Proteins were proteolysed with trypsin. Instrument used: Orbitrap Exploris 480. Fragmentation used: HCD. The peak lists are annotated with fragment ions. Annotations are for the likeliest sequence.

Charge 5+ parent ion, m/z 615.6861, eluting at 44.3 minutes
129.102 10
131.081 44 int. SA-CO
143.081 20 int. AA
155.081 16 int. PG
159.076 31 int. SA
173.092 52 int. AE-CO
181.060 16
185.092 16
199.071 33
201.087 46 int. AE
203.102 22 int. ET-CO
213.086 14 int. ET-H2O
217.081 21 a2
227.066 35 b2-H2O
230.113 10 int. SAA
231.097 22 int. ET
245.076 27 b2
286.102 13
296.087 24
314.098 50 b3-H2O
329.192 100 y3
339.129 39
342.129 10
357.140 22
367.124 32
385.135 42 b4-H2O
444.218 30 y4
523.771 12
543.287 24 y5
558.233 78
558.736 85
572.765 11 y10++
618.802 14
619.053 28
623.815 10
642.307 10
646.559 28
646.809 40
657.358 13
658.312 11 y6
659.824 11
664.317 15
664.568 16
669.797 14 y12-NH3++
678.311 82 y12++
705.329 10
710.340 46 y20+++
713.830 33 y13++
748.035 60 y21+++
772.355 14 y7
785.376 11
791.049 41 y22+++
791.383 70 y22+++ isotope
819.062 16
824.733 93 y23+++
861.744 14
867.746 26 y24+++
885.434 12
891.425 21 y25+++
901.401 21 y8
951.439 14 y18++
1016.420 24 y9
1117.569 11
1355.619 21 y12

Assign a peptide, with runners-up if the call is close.
- EDSAAETELARPPGSHAPNKDENDVDGPR (very high)

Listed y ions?
y3, y4, y5, y6, y7, y8, y9, y10, y12, y13, y18, y20, y21, y22, y23, y24 and y25.

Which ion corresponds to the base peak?
The peak at m/z 329.192 is the ion y3, which here means the last 3 residues (GPR), charge 1+.

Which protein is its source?
Amino acid transporter transmembrane domain-containing protein (AXG93_3457s1440, A0A176VZK5), residues 160 to 188 (other genes whose proteins hold it: 1).